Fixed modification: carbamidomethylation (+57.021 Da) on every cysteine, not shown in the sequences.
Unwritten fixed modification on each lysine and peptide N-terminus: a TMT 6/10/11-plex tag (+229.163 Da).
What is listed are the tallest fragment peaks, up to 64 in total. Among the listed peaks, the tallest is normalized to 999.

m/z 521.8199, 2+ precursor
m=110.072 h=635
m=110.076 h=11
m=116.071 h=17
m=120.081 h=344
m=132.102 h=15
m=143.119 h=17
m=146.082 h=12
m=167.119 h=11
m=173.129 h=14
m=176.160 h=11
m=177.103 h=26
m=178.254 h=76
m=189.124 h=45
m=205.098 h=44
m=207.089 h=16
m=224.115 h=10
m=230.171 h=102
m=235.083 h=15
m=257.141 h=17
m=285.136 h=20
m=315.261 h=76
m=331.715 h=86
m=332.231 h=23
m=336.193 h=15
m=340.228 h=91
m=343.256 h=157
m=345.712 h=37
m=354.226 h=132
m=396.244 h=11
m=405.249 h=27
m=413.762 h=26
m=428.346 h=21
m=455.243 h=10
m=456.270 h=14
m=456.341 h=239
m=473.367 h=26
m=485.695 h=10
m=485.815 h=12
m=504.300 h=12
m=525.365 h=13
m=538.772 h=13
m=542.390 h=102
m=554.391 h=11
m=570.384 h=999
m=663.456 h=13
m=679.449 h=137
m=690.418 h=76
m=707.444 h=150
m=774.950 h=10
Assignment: ILNHFGL - high
Modifications: only the fixed ones
Bond coverage: 6 of 6
Protein match: ATP-dependent endonuclease of the OLD family-like protein (Dhaf_4449, B8FVQ2)
Protein positions: 431-437
Fragment assignments: H immonium 110.072, F immonium 120.081, y1 132.102, FG-CO internal 177.103, y2 189.124, FG internal 205.098, intact tag 230.171, HF-CO internal 257.141, HF internal 285.136, a1 315.261, y3 336.193, b1 343.256, b4-NH3++ 345.712, b4++ 354.226, a2 428.346, y4-H2O 455.243, b6++ 456.270, b2 456.341, a3 542.390, b3 570.384, a4 679.449, b4-NH3 690.418, b4 707.444

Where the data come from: The sample under study is from Desulfitobacterium hafniense DCB-2. The sample: strain: DCB-2; material: cells; extract: OFF-Gel peptide fraction; fraction: 09. Protein cleavage by trypsin. Run on Orbitrap Fusion Lumos, fragmented with HCD.